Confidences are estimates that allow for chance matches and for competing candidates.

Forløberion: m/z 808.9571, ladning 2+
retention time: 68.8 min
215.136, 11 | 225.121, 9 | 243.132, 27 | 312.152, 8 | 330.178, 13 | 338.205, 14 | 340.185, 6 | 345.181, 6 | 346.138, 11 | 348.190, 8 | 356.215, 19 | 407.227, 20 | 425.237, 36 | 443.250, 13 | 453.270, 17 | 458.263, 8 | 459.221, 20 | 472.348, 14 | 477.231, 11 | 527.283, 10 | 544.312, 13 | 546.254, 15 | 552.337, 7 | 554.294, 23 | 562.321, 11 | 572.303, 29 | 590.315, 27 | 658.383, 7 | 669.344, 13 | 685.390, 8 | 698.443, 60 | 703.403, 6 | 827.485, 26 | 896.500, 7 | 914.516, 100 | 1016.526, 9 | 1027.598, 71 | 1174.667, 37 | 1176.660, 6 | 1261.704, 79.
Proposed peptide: ELISFLSEPEILVK
Confidence: near certain, 99%
Modified residues: none | Elemental formula: C76H125N15O23 | Monoisotopic mass: 1615.9073 Da | Precursor error: -4.7 ppm | Intensity explained: 81% | Species: Homo sapiens
Explained peaks:
* 215.136 = a2+
* 225.121 = b2-H2O+
* 243.132 = b2+
* 330.178 = int ISF-H2O
* 338.205 = b3-H2O+
* 340.185 = int PEI
* 348.190 = int ISF
* 356.215 = b3+
* 425.237 = b4-H2O+
* 443.250 = b4+
* 453.270 = int PEIL
* 472.348 = y4+
* 477.231 = int FLSE
* 552.337 = int PEILV
* 562.321 = a5+
* 572.303 = b5-H2O+
* 590.315 = b5+
* 685.390 = b6-H2O+
* 698.443 = y6+
* 703.403 = b6+
* 827.485 = y7+
* 896.500 = y8-H2O+
* 914.516 = y8+
* 1016.526 = b9+
* 1027.598 = y9+
* 1174.667 = y10+
* 1261.704 = y11+

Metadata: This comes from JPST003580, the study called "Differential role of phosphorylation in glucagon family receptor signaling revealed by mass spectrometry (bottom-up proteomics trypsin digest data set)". The sample under study is from Homo sapiens. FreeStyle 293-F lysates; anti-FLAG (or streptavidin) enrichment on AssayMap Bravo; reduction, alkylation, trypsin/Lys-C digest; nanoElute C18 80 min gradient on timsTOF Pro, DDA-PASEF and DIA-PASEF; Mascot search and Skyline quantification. Enzyme: trypsin.